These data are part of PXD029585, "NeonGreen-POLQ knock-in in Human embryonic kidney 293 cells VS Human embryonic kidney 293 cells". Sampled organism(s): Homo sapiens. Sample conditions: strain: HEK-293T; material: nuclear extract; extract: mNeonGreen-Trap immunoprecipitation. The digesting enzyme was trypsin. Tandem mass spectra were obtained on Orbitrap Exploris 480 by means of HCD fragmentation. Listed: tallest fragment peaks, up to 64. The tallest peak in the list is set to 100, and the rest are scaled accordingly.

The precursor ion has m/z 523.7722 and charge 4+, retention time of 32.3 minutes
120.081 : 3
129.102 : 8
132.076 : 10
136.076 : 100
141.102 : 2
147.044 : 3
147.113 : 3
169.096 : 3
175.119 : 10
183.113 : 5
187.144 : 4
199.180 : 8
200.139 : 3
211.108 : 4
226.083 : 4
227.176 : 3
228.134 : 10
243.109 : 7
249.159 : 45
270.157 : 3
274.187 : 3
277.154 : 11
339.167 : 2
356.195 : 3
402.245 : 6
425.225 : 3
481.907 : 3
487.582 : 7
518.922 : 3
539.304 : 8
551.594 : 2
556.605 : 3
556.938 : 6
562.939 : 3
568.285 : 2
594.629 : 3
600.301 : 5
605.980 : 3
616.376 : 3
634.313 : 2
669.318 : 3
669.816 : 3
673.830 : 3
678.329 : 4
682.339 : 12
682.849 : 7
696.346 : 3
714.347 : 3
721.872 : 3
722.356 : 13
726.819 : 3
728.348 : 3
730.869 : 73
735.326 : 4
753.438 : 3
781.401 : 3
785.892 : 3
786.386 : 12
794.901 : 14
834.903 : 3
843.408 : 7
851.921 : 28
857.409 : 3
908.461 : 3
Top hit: YLLNQPPREAENQHQVR (0.99)
Precursor mass error: -0.6 ppm
Species: Homo sapiens
Neutral mass: 2091.060 Da
Order not fixed by the main ion series: Y1-L2, P7-E11, N12-Q13
Assigned peaks:
immonium Y: 136.076
y12^2: 730.869
a2: 249.159
y14^2: 851.921
y13^2: 794.901
y12-17^2: 722.356
y11^2: 682.339
y13-17^2: 786.386
b2: 277.154
y1: 175.119
LN internal: 228.134
LL-28 internal: 199.180
y4: 539.304
y14-17^2: 843.408
y12^3: 487.582
NQ internal: 243.109
y3: 402.245
y6: 781.401
y4^2: 270.157
y15^3: 605.980
y13-18^2: 785.892
y12-18^2: 721.872
LNQ internal: 356.195
LL internal: 227.176
y11-17^2: 673.830
y15^2: 908.461
y2: 274.187
LN-28 internal: 200.139
y14^3: 568.285